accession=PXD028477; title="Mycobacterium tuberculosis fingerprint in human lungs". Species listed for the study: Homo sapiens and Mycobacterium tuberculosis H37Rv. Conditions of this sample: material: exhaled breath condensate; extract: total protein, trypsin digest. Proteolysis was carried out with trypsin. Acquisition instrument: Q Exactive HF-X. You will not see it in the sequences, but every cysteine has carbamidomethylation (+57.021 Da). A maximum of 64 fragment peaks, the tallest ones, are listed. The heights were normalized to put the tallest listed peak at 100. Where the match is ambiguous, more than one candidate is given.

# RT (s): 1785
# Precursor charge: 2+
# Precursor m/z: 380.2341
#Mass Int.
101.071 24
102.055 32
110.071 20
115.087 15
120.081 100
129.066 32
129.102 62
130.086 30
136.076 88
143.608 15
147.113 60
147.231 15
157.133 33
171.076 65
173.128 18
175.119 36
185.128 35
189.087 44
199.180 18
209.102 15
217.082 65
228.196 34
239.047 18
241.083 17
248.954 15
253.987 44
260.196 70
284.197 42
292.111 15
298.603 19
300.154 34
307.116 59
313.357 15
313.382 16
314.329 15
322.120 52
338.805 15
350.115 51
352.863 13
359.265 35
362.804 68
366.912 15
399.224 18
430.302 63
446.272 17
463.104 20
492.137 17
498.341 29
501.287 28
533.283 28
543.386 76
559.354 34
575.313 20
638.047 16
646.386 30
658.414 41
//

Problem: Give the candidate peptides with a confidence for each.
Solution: TDLAVLK
Match confidence: 0.99

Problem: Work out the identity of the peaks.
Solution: y_5 543.39, y_2 260.20, b_2 217.08, y_4 430.30, y_1-H2O 129.10, y_1 147.11, a_2 189.09, int LAV 284.20, y_6 658.41, y_3 359.27, int DLA 300.15, y_1-NH3 130.09, int DLAV 399.22

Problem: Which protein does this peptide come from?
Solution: Probable serine protease HtrA1 (htrA1, O06291, Mycobacterium tuberculosis), residues 305 to 311.

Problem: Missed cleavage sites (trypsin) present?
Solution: Missed cleavages: none.

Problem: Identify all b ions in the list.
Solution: b2.

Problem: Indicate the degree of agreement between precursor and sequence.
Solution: Compared with the calculated m/z (380.2342), the error amounts to -0.2 ppm.